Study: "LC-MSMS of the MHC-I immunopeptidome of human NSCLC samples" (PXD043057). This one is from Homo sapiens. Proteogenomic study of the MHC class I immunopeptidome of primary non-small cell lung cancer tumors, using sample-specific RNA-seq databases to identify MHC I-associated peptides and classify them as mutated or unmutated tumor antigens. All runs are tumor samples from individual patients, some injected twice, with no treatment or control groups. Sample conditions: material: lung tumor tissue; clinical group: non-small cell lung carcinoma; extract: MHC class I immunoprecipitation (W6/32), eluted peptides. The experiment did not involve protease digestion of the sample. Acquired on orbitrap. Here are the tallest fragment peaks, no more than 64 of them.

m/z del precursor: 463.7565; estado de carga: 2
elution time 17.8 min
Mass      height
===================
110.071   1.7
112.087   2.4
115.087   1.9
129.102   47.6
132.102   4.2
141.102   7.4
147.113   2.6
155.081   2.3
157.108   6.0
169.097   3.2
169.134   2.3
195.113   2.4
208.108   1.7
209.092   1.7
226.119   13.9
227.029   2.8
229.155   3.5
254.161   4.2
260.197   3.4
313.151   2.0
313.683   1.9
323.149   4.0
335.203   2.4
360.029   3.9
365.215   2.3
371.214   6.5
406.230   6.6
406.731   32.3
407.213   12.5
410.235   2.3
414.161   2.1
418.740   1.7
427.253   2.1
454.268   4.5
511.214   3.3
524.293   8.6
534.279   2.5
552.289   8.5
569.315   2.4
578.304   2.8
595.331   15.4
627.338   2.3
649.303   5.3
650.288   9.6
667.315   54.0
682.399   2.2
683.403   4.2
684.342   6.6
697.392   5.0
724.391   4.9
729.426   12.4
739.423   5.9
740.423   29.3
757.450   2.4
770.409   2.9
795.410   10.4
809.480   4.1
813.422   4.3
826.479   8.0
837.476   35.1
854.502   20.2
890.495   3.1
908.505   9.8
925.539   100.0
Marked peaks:
- 132.102: y1 +L
- 260.197: y2 +K
- 770.409: y8
- 254.161: b2 +RP
- 552.289: b6
- 667.315: b7 +D
- 795.410: b8 +K
- 534.279: b6-H2O
- 649.303: b7-H2O
- 650.288: b7-NH3
- 524.293: a6
- 112.087: imm(R-NH3)
Rank 1: RPPGGSDKL [confident]
Mods: none
Monoisotopic mass: 925.4981 Da
Mass error: +0.3 ppm
Share of listed intensity explained: 20%
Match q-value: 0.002
Protein match: Mediator of RNA polymerase II transcription subunit 1 (MED1, Q15648)
Location: 1197-1205
Order not fixed by the main ion series: P3-S6